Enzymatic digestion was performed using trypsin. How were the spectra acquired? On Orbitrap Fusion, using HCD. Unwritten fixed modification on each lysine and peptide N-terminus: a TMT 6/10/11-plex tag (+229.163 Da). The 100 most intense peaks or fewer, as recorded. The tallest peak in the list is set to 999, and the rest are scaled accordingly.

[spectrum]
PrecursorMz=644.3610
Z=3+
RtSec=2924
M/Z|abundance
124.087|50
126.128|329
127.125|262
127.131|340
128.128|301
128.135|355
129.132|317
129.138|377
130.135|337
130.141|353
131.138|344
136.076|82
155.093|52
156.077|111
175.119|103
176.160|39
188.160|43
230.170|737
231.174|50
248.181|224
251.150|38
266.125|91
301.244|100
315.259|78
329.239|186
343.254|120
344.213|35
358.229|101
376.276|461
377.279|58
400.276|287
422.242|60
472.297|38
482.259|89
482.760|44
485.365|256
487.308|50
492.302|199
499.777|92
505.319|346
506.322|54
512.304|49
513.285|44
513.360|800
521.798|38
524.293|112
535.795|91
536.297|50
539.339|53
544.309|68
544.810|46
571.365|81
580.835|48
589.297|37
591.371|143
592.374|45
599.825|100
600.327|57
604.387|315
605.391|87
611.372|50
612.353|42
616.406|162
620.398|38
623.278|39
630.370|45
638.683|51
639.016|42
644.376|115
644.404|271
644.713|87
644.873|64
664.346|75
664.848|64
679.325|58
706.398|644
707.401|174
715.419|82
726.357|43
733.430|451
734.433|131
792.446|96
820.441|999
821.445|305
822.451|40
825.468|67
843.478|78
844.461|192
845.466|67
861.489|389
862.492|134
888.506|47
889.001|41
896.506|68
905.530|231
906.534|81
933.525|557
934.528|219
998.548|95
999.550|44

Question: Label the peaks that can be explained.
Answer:
ion	m/z
tag reporter	126.128
tag reporter	127.125
tag reporter	127.131
tag reporter	128.128
tag reporter	128.135
tag reporter	129.132
tag reporter	129.138
tag reporter	130.135
tag reporter	130.141
tag reporter	131.138
immonium Y	136.076
tag ion	230.170
tag ion 13C	231.174
int(LH)	251.150
int(HQ)	266.125
a1	301.244
b1	329.239
y1	376.276
y1 13C	377.279
y5-H2O^2+	422.242
y2-H2O	487.308
b2	492.302
y6^2+	499.777
y2	505.319
y2 13C	506.322
b7^2+	535.795
b7^2+ 13C	536.297
b3	591.371
b3 13C	592.374
b8^2+	599.825
b8^2+ 13C	600.327
y3	604.387
y3 13C	605.391
precursor-NH3^3+	638.683
precursor-NH3^3+ 13C	639.016
b9^2+	664.346
b9^2+ 13C	664.848
b4	706.398
b4 13C	707.401
y4-H2O	715.419
y4	733.430
y4 13C	734.433
a5	792.446
b5	820.441
b5 13C	821.445
b5 13C2	822.451
y5-H2O	843.478
y5-NH3	844.461
y5-NH3 13C	845.466
y5	861.489
y5 13C	862.492
a6	905.530
a6 13C	906.534
b6	933.525
b6 13C	934.528
y6	998.548
y6 13C	999.550

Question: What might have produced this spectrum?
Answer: VYVDNLHQEVEK, 0.99

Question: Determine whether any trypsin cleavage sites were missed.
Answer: None were missed.

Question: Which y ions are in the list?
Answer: y1, y2, y3, y4, y5 and y6.